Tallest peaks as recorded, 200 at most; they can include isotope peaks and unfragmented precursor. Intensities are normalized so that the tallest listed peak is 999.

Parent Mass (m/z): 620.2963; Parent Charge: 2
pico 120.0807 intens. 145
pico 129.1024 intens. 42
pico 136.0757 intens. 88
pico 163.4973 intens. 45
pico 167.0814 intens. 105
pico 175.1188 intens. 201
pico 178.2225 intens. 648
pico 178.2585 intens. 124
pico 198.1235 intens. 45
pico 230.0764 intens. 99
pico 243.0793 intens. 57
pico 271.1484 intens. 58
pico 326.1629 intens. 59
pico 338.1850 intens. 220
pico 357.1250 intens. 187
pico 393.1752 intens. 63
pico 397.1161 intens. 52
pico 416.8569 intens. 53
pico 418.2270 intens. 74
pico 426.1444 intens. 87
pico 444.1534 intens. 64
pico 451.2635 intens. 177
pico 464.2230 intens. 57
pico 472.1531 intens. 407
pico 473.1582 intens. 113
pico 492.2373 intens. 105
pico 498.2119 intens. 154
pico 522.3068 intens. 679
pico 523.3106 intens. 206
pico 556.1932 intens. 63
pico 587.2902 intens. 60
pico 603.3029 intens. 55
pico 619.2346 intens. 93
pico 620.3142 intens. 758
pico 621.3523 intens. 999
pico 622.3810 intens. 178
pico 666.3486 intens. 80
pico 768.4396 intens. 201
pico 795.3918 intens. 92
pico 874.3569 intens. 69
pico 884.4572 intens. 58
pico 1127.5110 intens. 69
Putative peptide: [Gln->pyro-Glu]-QMNDFVALYR - 99%
Modifications: cyclisation to pyroglutamate on the N-terminus
Chemical formula: C56H82N14O16S
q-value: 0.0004
Protein: Uncharacterized protein (I4F81_003352, A0ACC3BRX8)
Order taken from the database: Q1-M2, F5-V6
Fragment annotation: 175.12 y1 | 338.19 y2 | 451.26 y3 | 522.31 y4 | 768.44 y6 | 243.08 b2 | 357.13 b3 | 472.15 b4 | 444.15 a4 | 230.08 ND internal | 120.08 immonium F | 136.08 immonium Y | 473.16 b4 iso1 | 523.31 y4 iso1

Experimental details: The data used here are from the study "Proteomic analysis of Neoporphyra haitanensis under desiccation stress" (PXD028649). Biological source: Pyropia haitanensis. The sample: material: thalli; treatment: desiccation to 5% relative water content. Protein digestion was performed with trypsin. The fragmentation method was HCD, and the measurements were made on Orbitrap Fusion Lumos.